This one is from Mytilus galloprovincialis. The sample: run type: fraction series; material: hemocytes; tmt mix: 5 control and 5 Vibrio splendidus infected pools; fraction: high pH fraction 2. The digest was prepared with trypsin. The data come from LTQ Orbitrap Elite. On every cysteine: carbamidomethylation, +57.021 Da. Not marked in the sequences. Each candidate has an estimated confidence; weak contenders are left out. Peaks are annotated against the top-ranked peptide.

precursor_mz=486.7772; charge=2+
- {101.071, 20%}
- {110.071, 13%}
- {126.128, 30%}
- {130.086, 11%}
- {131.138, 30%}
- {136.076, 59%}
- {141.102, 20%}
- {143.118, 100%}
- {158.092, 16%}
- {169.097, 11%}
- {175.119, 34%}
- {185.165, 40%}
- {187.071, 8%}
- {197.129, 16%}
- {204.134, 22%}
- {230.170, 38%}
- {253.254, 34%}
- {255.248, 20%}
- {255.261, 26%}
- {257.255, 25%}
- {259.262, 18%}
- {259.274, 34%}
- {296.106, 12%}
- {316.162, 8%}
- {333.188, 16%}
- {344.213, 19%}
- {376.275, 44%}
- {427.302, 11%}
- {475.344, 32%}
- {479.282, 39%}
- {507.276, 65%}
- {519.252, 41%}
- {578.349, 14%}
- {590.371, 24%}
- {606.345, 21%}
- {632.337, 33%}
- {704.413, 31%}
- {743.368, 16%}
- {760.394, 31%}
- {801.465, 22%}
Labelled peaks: y1 at 175.119 | y3 at 333.188 | y5 at 519.252 | y6 at 632.337 | y7 at 760.394 | y1-NH3 at 158.092 | y3-NH3 at 316.162 | y7-NH3 at 743.368 | a2 at 185.165 | immonium Q at 101.071
Putative IDs: {"LVQLGESAR": "almost certain"}
PTMs: none
Chemical formula: C41H73N13O14
Monoisotopic mass: 971.5400 Da
Mass error: -0.2 ppm
Cleavages seen: 5 of 8
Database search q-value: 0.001
Neutral mass: 971.540 Da
Stretches of unproven order: L1-V2, G5-E6, S7-A8